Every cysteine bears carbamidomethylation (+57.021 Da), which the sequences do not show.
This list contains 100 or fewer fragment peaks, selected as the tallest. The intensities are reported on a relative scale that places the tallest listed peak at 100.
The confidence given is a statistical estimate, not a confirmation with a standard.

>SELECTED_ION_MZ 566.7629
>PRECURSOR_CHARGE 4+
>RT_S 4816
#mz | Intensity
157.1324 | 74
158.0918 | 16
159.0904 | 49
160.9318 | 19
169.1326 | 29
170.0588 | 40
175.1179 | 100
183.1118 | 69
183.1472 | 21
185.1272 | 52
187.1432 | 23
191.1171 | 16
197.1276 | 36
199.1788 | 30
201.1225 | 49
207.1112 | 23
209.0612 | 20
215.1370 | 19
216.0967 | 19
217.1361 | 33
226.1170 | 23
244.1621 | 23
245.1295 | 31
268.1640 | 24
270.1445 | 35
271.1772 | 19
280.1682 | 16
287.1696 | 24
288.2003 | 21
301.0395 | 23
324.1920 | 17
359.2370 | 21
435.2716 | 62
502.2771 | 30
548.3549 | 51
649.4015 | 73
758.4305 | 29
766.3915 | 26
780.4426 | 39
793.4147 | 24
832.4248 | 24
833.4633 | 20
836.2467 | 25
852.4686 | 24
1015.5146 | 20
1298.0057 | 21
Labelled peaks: y_1-NH3 158.0918, y_1 175.1179, a_2 201.1225, y_2-NH3 271.1772, y_2 288.2003, b_3-H2O 324.1920, y_3 435.2716, y_4 548.3549, y_5 649.4015, y_6 780.4426, y_7-H2O 833.4633
Top hit: EVLEEHPMCAGCAMTLFIR, 90%
Modifications: only the fixed ones
Chemical formula: C96H154N26O29S4
Intensity explained: 32%
Cleavages seen: 6 of 18
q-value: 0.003
Protein's organism: Nitrospira moscoviensis
Residues the ladder does not order: E1-A13

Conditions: The analysed material came from Nitrospira moscoviensis. Sample details: run type: fraction series; strain: M-1; genome: NZ_CP011801.1; material: cells; medium: NOB mineral salts medium with nitrite; setting: membrane bioreactor, steady state; extract: soluble protein fraction, high pH reversed-phase fractionated; fraction: high pH fraction 6. Digestion: trypsin. Data were collected on Q Exactive.